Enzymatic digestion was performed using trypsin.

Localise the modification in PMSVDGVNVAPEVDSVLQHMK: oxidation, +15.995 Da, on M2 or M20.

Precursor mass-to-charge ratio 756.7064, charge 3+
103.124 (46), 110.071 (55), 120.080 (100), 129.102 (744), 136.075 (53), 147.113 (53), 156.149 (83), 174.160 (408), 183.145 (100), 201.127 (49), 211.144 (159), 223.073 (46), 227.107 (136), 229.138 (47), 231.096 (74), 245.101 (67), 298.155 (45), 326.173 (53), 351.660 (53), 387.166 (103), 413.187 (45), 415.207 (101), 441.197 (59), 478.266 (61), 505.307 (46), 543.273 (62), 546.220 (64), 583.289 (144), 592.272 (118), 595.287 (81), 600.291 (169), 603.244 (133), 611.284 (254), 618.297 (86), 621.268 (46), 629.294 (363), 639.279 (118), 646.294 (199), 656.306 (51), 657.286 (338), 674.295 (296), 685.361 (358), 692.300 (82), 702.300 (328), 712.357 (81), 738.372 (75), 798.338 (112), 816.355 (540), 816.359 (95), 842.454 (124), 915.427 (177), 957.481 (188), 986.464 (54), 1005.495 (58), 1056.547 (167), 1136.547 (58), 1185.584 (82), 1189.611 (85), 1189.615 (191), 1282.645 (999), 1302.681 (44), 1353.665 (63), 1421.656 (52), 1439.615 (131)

Position of the modification: M2. Written out: PM[Oxidation]SVDGVNVAPEVDSVLQHMK. There is a fit between b7+ at 702.300, b8+ at 816.355 and y11+ at 1282.645 and M2, and none between b7+ at 702.300, b8+ at 816.355 and y11+ at 1282.645 and M20.

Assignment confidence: 0.85
Lower-ranked matches: P[Oxidation]MSVDGVNVAPEVDSVLQHMK, 0.10
Identified fragments for the leading candidate:
y1+ +K 147.113
y3+ +HM 415.207
y4+ +Q 543.273
y7+ +SVL 842.454
y8+ +D 957.481
y9+ +V 1056.547
y10+ +E 1185.584
y11+ +P 1282.645
y12+ +A 1353.665
b5+ 546.220
b6+ +G 603.244
b7+ +V 702.300
b8+ +N 816.355
b9+ +V 915.427
b10+ +A 986.464
y1-H2O+ 129.102
b4-H2O+ 413.187
b8-H2O+ 798.338
internal PEVD 441.197
immonium H 110.071